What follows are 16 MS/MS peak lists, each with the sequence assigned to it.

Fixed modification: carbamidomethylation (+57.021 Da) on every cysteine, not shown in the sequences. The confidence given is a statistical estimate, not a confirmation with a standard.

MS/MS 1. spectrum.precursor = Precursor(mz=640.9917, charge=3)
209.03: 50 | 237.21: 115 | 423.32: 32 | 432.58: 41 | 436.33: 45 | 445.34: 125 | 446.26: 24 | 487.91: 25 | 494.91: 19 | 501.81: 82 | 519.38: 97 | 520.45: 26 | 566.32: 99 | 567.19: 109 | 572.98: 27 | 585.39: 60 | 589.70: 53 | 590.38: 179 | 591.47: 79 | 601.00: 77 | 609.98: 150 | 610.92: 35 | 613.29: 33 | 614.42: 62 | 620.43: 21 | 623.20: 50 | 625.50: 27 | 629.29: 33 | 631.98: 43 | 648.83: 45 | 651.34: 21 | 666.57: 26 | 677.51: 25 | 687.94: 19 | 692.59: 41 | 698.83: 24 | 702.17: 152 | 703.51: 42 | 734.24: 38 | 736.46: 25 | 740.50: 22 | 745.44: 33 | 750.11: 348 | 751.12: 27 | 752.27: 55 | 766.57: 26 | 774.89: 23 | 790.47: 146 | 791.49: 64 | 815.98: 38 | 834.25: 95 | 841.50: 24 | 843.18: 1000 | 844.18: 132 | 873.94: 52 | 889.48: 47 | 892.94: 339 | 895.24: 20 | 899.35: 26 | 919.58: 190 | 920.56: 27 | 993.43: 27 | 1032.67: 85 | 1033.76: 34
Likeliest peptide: HVGEPMTHLESIASSAVR
Match probability: 99%
Residues the ladder does not order: G3-E4, P5-M6, S15-R18
Identified fragments:
y16++: 843.18
y14++: 750.11
y17++: 892.94
y9+: 919.58
y6+: 590.38
b13++: 702.17
b11++: 609.98
y8+: 790.47
b8++: 445.34
b2+: 237.21
b10++: 566.32
y5+: 519.38
y10+: 1032.67
b9++: 501.81
y6+ 13C: 591.47
y8+ 13C: 791.49
y11++: 585.39
b8+: 889.48
y7+: 703.51
y10+ 13C: 1033.76
b14++: 745.44
b4+: 423.32
y9+ 13C: 920.56
b12++: 666.57
b6+: 651.34

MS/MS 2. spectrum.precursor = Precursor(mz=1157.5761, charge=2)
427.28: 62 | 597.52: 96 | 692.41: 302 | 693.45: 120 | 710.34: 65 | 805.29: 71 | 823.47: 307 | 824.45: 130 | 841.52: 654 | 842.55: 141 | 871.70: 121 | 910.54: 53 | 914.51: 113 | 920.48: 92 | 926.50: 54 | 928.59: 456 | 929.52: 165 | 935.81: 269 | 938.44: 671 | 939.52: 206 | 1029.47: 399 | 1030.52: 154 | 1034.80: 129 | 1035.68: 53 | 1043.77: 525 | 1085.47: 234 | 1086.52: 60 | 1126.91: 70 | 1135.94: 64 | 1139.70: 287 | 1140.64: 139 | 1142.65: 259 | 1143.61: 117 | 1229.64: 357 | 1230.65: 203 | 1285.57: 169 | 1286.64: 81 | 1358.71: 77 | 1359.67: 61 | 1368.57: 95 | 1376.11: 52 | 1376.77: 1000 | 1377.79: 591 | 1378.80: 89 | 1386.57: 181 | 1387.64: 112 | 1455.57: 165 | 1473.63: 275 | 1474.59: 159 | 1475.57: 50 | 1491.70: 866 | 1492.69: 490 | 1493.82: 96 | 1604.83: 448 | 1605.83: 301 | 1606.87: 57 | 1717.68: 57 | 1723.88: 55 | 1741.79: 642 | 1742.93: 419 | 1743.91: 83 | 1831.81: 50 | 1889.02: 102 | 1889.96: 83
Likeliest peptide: VESEKHIDFSLTSPFGGGPPGR
Match probability: 99%
Residues the ladder does not order: V1-E2, S3-E4, P14-F15, P19-R22
Identified fragments:
y14+: 1376.77
y15+: 1491.70
b8+: 938.44
y9+: 841.52
y17+: 1741.79
y14+ 13C: 1377.79
y20++: 1043.77
y15+ 13C: 1492.69
y10+: 928.59
y16+: 1604.83
y17+ 13C: 1742.93
y11+: 1029.47
y13+: 1229.64
b7+: 823.47
b6-H2O+: 692.41
y16+ 13C: 1605.83
b13+: 1473.63
y18++: 935.81
y12+: 1142.65
b9+: 1085.47
b8+ 13C: 939.52
y13+ 13C: 1230.65
b12+: 1386.57
b11+: 1285.57
y10+ 13C: 929.52
b13-H2O+: 1455.57
b13+ 13C: 1474.59
y11+ 13C: 1030.52
y9+ 13C: 842.55
b7+ 13C: 824.45
y17++: 871.70
y12+ 13C: 1143.61
b12+ 13C: 1387.64
b18+: 1889.02
y7+: 597.52
b12-H2O+: 1368.57
b8-H2O+: 920.48
b18+ 13C: 1889.96
b11+ 13C: 1286.64
b7-H2O+: 805.29
b6+: 710.34
b4-H2O+: 427.28
b9+ 13C: 1086.52
b15+: 1717.68
y17-H2O+: 1723.88
y18-H2O++: 926.50
b17+: 1831.81

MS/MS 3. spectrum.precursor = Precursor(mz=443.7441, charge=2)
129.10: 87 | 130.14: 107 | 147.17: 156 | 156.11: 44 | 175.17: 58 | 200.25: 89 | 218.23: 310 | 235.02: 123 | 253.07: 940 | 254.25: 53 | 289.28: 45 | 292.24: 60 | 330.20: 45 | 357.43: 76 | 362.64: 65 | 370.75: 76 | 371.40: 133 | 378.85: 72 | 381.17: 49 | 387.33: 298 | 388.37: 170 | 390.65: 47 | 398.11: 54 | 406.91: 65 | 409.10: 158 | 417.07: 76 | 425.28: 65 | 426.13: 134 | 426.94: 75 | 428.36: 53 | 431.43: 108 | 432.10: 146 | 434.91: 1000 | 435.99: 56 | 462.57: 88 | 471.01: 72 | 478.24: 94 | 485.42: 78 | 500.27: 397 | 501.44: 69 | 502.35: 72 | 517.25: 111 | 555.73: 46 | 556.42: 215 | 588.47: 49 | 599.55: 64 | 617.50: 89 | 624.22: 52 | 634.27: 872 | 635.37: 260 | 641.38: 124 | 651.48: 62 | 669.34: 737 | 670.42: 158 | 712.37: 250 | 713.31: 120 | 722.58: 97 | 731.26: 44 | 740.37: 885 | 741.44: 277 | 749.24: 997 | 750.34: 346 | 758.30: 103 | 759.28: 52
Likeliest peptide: HDGVFIAK
Match probability: 99%
Residues the ladder does not order: none
Identified fragments:
prec-H2O++: 434.91
y7+: 749.24
b2+: 253.07
b7+: 740.37
y6+: 634.27
b6+: 669.34
y7+ 13C: 750.34
y2+: 218.23
b7+ 13C: 741.44
y6+ 13C: 635.37
b5+: 556.42
b4+: 409.10
b6+ 13C: 670.42
y1+: 147.17
b2-H2O+: 235.02
y1-NH3+: 130.14
y4+: 478.24
y2-H2O+: 200.25
y1-H2O+: 129.10
b3-H2O+: 292.24
a4+: 381.17
y5++: 289.28

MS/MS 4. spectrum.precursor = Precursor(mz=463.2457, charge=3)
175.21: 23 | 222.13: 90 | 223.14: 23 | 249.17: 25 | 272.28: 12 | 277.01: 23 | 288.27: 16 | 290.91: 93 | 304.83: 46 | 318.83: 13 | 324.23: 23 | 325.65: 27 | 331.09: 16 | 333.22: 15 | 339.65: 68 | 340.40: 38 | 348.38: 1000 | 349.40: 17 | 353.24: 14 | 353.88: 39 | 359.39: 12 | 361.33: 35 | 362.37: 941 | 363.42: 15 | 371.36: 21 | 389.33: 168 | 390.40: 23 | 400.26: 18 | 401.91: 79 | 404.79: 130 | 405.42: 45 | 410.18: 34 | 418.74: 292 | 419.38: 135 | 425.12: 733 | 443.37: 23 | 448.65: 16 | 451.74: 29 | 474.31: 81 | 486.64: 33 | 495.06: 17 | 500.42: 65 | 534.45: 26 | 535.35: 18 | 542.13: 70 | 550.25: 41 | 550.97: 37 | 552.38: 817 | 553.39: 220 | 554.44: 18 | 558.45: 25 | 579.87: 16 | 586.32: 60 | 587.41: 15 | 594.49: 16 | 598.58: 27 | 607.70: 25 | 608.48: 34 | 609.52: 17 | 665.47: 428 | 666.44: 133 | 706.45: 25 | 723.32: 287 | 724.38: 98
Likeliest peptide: DRQWHIYTLR
Match probability: 99%
Residues the ladder does not order: R2-W4, T8-L9
Identified fragments:
b5++: 362.37
y4+: 552.38
y9+++: 425.12
y5+: 665.47
b6++: 418.74
b5+: 723.32
y4+ 13C: 553.39
y3+: 389.33
y5+ 13C: 666.44
b5+ 13C: 724.38
y6++: 401.91
b7++: 500.42
b4+: 586.32
y4-H2O+: 534.45
y3+ 13C: 390.40
y1+: 175.21
y3-H2O+: 371.36
b4+ 13C: 587.41

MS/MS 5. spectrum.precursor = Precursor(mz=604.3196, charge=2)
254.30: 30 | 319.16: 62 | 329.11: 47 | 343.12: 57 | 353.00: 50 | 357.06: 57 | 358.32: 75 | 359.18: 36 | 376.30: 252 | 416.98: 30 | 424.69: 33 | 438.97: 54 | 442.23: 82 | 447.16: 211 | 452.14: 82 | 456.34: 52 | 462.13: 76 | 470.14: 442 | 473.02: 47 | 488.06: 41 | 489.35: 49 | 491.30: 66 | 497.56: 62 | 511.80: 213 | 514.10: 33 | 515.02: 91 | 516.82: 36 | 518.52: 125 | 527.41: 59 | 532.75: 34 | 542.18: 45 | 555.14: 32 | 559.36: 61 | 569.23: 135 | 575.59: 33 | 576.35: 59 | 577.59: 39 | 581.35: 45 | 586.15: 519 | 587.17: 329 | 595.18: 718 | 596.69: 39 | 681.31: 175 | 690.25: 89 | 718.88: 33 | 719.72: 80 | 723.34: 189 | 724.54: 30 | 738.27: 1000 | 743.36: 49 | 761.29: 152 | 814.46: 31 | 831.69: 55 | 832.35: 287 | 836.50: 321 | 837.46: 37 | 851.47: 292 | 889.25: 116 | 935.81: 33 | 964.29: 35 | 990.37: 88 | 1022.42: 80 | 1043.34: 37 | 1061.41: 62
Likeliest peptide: GADLLGYAAGTAK
Match probability: 99%
Residues the ladder does not order: G1-L4
Identified fragments:
y8+: 738.27
prec-H2O++: 595.18
b5+: 470.14
y9+: 851.47
b9+: 832.35
y4+: 376.30
y5+: 447.16
y7+: 681.31
b8+: 761.29
b10+: 889.25
b7+: 690.25
b11+: 990.37
b5-H2O+: 452.14
a5+: 442.23
y3+: 319.16
b12+: 1061.41
b4+: 357.06
b8-H2O+: 743.36
a4+: 329.11
b12-H2O+: 1043.34

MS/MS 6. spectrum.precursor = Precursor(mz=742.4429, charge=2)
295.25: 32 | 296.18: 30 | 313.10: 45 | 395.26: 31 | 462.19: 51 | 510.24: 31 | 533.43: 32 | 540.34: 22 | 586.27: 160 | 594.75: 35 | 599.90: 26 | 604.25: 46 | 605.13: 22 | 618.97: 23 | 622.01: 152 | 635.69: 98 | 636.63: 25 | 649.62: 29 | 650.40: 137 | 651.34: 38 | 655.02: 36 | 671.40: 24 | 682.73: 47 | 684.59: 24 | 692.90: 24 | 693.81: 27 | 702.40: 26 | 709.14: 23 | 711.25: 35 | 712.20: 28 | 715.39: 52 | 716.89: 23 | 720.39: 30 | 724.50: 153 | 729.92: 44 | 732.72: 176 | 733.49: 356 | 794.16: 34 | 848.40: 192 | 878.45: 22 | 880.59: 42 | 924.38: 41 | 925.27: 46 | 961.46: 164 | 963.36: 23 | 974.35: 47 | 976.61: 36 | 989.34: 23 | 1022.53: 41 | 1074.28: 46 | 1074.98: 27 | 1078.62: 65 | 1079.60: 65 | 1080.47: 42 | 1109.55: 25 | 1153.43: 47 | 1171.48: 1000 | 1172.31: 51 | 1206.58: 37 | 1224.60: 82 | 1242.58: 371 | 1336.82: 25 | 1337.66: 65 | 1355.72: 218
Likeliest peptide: KLAPILDEAATTLK
Match probability: 99%
Residues the ladder does not order: P4-I5, D7-E8, L13-K14
Identified fragments:
y11+: 1171.48
y12+: 1242.58
prec-H2O++: 733.49
y13+: 1355.72
y8+: 848.40
y9+: 961.46
y6-H2O+ or y11++: 586.27
y12++: 622.01
b12+: 1224.60
y7-H2O+: 715.39
y11+ 13C: 1172.31
y4+: 462.19
y6+: 604.25
b3+: 313.10
b10+: 1022.53
b12-H2O+: 1206.58
b3-H2O+: 295.25
y6+ 13C: 605.13

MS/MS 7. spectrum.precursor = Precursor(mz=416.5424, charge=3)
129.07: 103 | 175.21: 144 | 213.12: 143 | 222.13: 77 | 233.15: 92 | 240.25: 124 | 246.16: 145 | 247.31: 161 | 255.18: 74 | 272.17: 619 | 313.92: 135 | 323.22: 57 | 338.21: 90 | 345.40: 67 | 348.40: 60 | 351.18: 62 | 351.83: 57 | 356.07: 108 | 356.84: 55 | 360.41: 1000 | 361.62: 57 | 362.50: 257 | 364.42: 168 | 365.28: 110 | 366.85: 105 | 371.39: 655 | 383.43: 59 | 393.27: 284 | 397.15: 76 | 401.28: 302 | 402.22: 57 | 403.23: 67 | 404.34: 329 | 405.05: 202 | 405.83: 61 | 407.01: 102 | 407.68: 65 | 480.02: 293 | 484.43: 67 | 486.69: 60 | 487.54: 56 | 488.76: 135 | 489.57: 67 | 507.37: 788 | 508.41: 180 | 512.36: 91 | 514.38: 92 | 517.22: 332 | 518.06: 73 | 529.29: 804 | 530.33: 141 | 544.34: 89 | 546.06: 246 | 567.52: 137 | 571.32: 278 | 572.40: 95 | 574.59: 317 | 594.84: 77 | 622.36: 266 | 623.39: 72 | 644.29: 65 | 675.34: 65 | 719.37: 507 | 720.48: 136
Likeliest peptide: RDEKPDNFAR
Match probability: 99%
Residues the ladder does not order: R1-D2
Identified fragments:
y6++: 360.41
b4+: 529.29
y4+: 507.37
b6++: 371.39
b2+: 272.17
y6+: 719.37
b3+: 401.28
y3+: 393.27
y5+: 622.36
y4+ 13C: 508.41
y2+: 246.16
y1+: 175.21
b4+ 13C: 530.33
y6+ 13C: 720.48
y8++: 488.76
b5++: 313.92
a1+: 129.07
b2-NH3+: 255.18
y5+ 13C: 623.39
b3+ 13C: 402.22

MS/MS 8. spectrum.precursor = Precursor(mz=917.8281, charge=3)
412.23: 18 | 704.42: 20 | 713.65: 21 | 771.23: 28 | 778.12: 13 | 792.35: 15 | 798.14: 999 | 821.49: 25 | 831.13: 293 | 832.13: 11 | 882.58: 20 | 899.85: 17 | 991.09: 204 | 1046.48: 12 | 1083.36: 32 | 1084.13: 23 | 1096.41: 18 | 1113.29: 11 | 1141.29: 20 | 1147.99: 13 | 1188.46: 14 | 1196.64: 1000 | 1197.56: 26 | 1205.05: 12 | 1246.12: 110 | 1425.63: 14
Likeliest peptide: IFVPEGQPLESEPNEPLRVNVLFK
Match probability: 90%
Residues the ladder does not order: I1-F2, P4-E5, G6-Q7, P8-E10, S11-E12, P13-P16, L17-K24
Identified fragments:
y21++: 1196.64
y21+++: 798.14
y22+++: 831.13
y17++: 991.09
y22++: 1246.12
y19++: 1083.36
b7+: 771.23
y14++: 821.49
y12++: 713.65
b16++: 882.58
y12+: 1425.63

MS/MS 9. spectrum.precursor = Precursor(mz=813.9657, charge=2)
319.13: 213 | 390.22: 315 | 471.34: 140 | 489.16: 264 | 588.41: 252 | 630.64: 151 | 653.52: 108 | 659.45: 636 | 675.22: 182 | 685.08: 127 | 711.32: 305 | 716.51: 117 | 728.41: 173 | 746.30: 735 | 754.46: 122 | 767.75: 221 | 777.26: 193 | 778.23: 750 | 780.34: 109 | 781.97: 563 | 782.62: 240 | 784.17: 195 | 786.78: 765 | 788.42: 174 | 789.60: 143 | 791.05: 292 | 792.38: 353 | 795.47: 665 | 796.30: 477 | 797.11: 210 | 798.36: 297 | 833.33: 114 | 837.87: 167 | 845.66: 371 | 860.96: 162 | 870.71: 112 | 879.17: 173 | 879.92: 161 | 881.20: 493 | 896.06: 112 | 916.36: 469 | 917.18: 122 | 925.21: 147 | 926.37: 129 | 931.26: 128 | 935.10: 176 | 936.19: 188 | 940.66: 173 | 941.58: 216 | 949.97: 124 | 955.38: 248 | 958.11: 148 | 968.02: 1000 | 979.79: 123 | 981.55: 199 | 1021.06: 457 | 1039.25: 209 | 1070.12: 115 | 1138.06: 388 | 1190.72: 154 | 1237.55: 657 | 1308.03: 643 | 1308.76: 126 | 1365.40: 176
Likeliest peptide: GVAALDALAVSAVVAGSR
Match probability: 99%
Residues the ladder does not order: G1-L8, G16-R18
Identified fragments:
y8+: 746.30
b14+: 1237.55
y7+: 659.45
b10+: 881.20
y10+: 916.36
y9+: 845.66
y4+: 390.22
b8+: 711.32
y5+: 489.16
y6+: 588.41
y3+: 319.13
y8-H2O+: 728.41
b15+: 1308.76
y10+ 13C: 917.18

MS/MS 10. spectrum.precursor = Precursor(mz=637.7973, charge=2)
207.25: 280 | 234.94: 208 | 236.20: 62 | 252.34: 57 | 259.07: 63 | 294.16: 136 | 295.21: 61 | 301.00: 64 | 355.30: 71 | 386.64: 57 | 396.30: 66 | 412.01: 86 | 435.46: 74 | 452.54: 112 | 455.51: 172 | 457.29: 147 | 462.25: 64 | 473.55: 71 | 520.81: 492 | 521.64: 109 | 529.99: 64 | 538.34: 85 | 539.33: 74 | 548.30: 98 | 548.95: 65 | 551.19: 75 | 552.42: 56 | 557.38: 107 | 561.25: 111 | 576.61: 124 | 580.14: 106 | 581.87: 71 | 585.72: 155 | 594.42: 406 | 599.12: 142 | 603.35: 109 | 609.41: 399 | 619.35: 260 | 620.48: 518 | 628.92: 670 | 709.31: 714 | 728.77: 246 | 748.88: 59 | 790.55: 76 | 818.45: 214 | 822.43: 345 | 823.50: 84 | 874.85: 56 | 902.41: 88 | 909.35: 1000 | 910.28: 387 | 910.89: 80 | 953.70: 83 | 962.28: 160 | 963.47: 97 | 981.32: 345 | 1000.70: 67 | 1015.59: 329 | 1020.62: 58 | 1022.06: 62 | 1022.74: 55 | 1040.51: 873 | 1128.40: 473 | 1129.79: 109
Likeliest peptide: SFMSLDHYFK
Match probability: 99%
Residues the ladder does not order: S1-F2, D6-H7
Identified fragments:
y7+: 909.35
y8+: 1040.51
y5+: 709.31
prec-H2O++: 628.92
y8++: 520.81
b9+: 1128.40
y4+ or y9++: 594.42
y7+ 13C: 910.28
b8+: 981.32
y6+: 822.43
a2+: 207.25
b7+: 818.45
b2+: 234.94
y7++: 455.51
y3+: 457.29
y2+: 294.16
b5-H2O+: 548.30
y6++: 412.01
y6+ 13C: 823.50
y5++: 355.30

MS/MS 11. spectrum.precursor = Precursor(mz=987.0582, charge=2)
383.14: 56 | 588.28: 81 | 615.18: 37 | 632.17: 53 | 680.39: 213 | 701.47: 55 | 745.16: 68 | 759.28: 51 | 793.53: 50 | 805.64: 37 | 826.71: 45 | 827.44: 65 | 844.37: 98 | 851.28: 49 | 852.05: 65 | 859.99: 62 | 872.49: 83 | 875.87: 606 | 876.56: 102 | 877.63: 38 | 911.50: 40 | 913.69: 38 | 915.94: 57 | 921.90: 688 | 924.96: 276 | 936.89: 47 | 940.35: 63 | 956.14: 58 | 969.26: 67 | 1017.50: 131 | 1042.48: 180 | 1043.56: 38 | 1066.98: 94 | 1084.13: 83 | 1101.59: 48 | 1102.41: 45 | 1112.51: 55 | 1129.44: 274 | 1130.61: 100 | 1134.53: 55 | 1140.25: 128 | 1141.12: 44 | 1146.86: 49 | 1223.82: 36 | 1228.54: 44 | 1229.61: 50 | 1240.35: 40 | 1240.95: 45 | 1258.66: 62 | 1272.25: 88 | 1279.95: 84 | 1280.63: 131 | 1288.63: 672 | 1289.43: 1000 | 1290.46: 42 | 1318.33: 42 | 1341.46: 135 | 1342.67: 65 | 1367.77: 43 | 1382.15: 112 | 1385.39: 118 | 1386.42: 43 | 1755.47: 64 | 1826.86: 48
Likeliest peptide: LFASNVLVSGLNGLGAEIAK
Match probability: 90%
Residues the ladder does not order: L1-V6, G10-L11, N12-G13, G15-A19
Identified fragments:
y12+: 1129.44
y11+: 1042.48
y14+: 1341.46
b14+: 1385.39
y12+ 13C: 1130.61
b8+: 844.37
b13+: 1272.25
y9+: 872.49
y6+: 588.28
b7+: 745.16
b8-NH3+: 827.44
y7+: 701.47
y12-NH3+: 1112.51
b6+: 632.17
b19+: 1826.86
b11+: 1101.59
y13+: 1228.54
b14+ 13C: 1386.42
b14-H2O+: 1367.77
y11+ 13C: 1043.56
b6-NH3+: 615.18

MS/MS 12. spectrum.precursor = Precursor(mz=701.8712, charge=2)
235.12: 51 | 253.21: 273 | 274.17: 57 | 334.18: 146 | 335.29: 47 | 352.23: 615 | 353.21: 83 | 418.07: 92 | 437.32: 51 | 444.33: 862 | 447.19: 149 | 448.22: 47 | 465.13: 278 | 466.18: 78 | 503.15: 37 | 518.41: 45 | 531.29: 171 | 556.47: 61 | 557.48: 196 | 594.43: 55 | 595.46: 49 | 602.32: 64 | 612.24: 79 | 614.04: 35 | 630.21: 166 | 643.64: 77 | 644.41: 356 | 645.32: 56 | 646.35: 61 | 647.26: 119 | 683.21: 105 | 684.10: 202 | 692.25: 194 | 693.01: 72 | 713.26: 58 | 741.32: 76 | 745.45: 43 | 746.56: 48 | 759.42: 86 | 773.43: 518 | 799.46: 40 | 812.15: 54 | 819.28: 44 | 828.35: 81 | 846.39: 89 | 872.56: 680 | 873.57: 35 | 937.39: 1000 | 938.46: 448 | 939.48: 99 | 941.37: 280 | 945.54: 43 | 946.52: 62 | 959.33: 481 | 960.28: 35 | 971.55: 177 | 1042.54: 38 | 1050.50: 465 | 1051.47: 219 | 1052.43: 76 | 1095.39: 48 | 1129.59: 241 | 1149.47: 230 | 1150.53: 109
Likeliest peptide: ICSAVVESLPTAR
Match probability: 99%
Residues the ladder does not order: I1-C2, P10-R13
Identified fragments:
y4+: 444.33
y8+: 872.56
y7+: 773.43
b9+: 959.33
y6+: 644.41
b9-H2O+: 941.37
y11+: 1129.59
y5+: 557.48
y9+: 971.55
b5+: 531.29
b6+: 630.21
b8+: 846.39
b7+: 759.42
b8-H2O+: 828.35
b6-H2O+: 612.24
b7-H2O+: 741.32
a6+: 602.32
b2+: 274.17
y10+: 1042.54
a5+: 503.15
y8+ 13C: 873.57
b9+ 13C: 960.28

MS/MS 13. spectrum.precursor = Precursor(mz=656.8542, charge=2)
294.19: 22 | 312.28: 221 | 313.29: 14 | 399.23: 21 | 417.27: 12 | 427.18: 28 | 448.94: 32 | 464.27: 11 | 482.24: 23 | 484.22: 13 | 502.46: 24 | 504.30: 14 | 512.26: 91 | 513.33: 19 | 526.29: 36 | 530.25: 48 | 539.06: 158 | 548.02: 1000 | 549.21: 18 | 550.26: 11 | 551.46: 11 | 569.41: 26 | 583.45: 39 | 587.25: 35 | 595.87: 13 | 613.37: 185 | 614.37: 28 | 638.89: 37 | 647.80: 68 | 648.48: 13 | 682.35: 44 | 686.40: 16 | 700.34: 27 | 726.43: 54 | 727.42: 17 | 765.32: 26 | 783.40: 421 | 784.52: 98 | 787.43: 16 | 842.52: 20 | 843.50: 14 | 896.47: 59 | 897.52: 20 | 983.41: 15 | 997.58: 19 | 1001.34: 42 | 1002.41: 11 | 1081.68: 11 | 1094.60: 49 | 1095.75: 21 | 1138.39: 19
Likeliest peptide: FAPTIGISVDHR
Match probability: 99%
Residues the ladder does not order: P3-T4, H11-R12
Identified fragments:
y10++: 548.02
y7+: 783.40
y2+: 312.28
y5+: 613.37
y10-H2O++: 539.06
y7+ 13C: 784.52
b5-H2O+: 512.26
prec-H2O++: 647.80
y8+: 896.47
y6+: 726.43
y10+: 1094.60
b5+: 530.25
b7-H2O+: 682.35
y11++: 583.45
y4+: 526.29
b6+: 587.25
y8++: 448.94
y3+: 427.18
y5+ 13C: 614.37
b7+: 700.34
y7-H2O+: 765.32
b6-H2O+: 569.41
y2-H2O+: 294.19
y10+ 13C: 1095.75
b4-H2O+: 399.23
y8+ 13C: 897.52
b5-H2O+ 13C: 513.33
y6+ 13C: 727.42
b8+: 787.43

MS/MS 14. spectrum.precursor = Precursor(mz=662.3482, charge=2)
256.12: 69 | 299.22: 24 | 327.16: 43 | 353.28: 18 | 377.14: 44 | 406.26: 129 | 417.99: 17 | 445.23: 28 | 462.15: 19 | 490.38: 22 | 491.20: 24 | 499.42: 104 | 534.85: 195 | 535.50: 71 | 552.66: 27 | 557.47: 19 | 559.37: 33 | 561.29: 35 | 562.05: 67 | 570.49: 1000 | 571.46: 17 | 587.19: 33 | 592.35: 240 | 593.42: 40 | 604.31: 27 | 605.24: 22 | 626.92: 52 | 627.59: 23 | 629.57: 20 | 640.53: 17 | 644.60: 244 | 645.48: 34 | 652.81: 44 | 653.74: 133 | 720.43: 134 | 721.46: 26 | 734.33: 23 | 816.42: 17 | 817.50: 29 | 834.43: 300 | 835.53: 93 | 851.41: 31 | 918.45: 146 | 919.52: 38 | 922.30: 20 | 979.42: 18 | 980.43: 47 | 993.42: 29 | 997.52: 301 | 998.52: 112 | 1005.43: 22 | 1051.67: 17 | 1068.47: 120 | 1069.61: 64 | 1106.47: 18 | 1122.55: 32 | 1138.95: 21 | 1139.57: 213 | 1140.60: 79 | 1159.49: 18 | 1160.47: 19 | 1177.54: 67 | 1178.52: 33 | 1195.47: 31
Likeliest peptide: AIAAYNKGESTAK
Match probability: 99%
Residues the ladder does not order: G8-E9, T11-A12
Identified fragments:
y11++: 570.49
y9+: 997.52
y8+: 834.43
y6+: 592.35
y11+: 1139.57
y10++: 534.85
b9+: 918.45
y7+: 720.43
y4+: 406.26
y10+: 1068.47
y9+ 13C: 998.52
y9++: 499.42
y8+ 13C: 835.53
y11+ 13C: 1140.60
b3+: 256.12
b12+: 1177.54
y10+ 13C: 1069.61
y12++: 626.92
y9-NH3+: 980.43
b4+: 327.16
y6+ 13C: 593.42
b9+ 13C: 919.52
b12+ 13C: 1178.52
b6-NH3+: 587.19
y11-NH3+: 1122.55
y8-NH3+: 817.50
b6+: 604.31
y7+ 13C: 721.46
a4+: 299.22
b10+: 1005.43
y8-H2O+: 816.42

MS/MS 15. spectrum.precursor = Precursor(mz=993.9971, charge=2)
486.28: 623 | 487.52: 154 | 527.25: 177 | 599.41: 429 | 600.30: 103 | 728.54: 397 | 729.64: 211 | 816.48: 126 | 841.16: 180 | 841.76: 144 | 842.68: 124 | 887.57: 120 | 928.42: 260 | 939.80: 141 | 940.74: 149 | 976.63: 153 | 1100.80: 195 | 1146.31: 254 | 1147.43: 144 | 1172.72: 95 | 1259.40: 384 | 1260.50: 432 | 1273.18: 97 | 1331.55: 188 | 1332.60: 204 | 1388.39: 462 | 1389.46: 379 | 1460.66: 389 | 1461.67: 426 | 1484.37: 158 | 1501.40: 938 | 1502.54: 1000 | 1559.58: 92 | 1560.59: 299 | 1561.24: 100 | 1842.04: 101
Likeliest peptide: AGAEVVECACVIELPELK
Match probability: 99%
Residues the ladder does not order: A1-V5, P15-K18
Identified fragments:
b14+ 13C: 1502.54
b14+: 1501.40
y4+: 486.28
b13+: 1388.39
y5+: 599.41
y12+ 13C: 1461.67
y6+: 728.54
y12+: 1460.66
b12+: 1259.40
b13+ 13C: 1389.46
b11+: 1146.31
y6+ 13C: 729.64
y9+: 1100.80
y11+: 1331.55
b6+: 527.25
y8+: 940.74
y7+: 841.76
b11+ 13C: 1147.43
b8+: 816.48
b9+: 887.57
y5+ 13C: 600.30
y13+: 1559.58

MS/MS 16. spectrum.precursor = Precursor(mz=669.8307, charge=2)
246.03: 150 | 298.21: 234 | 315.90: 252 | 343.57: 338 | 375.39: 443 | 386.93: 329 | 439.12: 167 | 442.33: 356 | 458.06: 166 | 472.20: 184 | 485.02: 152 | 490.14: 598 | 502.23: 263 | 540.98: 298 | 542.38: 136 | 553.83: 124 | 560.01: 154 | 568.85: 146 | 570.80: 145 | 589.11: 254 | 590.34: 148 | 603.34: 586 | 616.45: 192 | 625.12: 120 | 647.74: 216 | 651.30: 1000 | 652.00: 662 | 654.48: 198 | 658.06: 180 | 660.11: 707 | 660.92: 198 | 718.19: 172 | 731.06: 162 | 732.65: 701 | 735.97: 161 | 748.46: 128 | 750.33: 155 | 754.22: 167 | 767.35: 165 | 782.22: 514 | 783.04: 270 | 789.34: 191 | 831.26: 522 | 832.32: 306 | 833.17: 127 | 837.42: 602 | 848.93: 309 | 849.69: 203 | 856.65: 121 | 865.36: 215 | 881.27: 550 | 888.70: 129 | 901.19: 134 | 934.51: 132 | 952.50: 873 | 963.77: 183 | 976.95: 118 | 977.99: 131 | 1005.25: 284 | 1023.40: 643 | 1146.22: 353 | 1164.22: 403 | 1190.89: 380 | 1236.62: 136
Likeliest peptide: DSLADSFLDTVR
Match probability: 99%
Residues the ladder does not order: D1-S2, T10-R12
Identified fragments:
y8+: 952.50
y9+: 1023.40
y7+: 837.42
y4+: 490.14
y5+: 603.34
b8-H2O+: 831.26
y3+: 375.39
b4+: 386.93
b8-H2O+ 13C: 832.32
b5+: 502.23
b6+: 589.11
b3+: 315.90
b3-H2O+: 298.21
y4-H2O+: 472.20
b7-H2O+: 718.19
y6+: 750.33
y10++: 568.85

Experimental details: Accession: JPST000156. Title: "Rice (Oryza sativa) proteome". Sample from Oryza sativa. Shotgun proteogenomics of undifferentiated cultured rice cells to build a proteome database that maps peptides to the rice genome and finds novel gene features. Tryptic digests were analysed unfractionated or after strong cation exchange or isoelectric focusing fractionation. Cleaved with trypsin. Instrument used: LTQ Orbitrap. Expect fragment mass errors of up to 0.5 m/z.